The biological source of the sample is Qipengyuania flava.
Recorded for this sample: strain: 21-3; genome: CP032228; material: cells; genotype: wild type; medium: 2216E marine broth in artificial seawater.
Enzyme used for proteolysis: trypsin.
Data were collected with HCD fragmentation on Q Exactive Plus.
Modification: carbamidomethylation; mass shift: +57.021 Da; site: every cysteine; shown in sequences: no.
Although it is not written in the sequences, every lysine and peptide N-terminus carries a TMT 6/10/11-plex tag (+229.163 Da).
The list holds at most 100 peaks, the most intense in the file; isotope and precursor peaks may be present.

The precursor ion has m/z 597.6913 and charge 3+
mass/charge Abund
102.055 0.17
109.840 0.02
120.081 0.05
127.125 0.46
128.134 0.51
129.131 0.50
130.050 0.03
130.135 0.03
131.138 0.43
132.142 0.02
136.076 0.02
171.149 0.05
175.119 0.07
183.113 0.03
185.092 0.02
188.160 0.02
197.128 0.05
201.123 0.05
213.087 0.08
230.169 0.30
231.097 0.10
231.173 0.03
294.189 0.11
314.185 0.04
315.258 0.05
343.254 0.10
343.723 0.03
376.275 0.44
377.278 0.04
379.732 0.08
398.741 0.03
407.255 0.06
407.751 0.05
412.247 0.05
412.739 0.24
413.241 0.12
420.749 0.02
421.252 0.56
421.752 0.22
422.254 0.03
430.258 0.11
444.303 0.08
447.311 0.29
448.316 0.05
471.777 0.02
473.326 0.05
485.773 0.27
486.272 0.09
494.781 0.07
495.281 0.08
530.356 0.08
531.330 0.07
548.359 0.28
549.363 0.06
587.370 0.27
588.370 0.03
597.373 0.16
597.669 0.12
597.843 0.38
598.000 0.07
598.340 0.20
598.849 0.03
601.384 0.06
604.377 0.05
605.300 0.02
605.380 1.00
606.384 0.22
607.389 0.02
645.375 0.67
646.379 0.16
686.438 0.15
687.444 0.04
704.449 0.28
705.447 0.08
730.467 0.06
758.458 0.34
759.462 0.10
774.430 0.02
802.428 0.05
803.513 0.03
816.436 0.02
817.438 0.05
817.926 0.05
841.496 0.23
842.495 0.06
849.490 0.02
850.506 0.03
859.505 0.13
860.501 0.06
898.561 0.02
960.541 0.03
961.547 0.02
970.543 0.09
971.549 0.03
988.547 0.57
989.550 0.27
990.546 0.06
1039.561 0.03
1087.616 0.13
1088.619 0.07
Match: LTSNLTEVVGTAK [99%]
Elemental formula: C73[13C]8H141N17[15N]2O25; Bonds covered: 12 of 12; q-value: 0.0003; Neutral mass: 1790.052 Da
Marked peaks: 102.055 [Imm-E]; 127.125 [reporter ion]; 128.134 [reporter ion]; 129.131 [reporter ion]; 130.135 [reporter ion]; 131.138 [reporter ion]; 132.142 [reporter ion isotope]; 213.087 [int(TE-18)]; 230.169 [intact tag]; 231.097 [int(TE)]; 231.173 [intact tag isotope]; 294.189 [y4-18^2]; 315.258 [a1]; 343.254 [b1]; 343.723 [y5-18^2]; 376.275 [y1]; 377.278 [y1 isotope]; 444.303 [b2]; 447.311 [y2]; 448.316 [y2 isotope]; 531.330 [b3]; 548.359 [y3]; 549.363 [y3 isotope]; 587.370 [y4-18]; 588.370 [y4-18 isotope]; 605.380 [y4]; 606.384 [y4 isotope]; 607.389 [y4 2nd isotope]; 645.375 [b4]; 646.379 [b4 isotope]; 686.438 [y5-18]; 687.444 [y5-18 isotope]; 704.449 [y5]; 705.447 [y5 isotope]; 730.467 [a5]; 758.458 [b5]; 759.462 [b5 isotope]; 803.513 [y6]; 841.496 [b6-18]; 842.495 [b6-18 isotope]; 859.505 [b6]; 970.543 [b7-18]; 971.549 [b7-18 isotope]; 988.547 [b7]; 989.550 [b7 isotope]; 990.546 [b7 2nd isotope]; 1087.616 [b8]; 1088.619 [b8 isotope]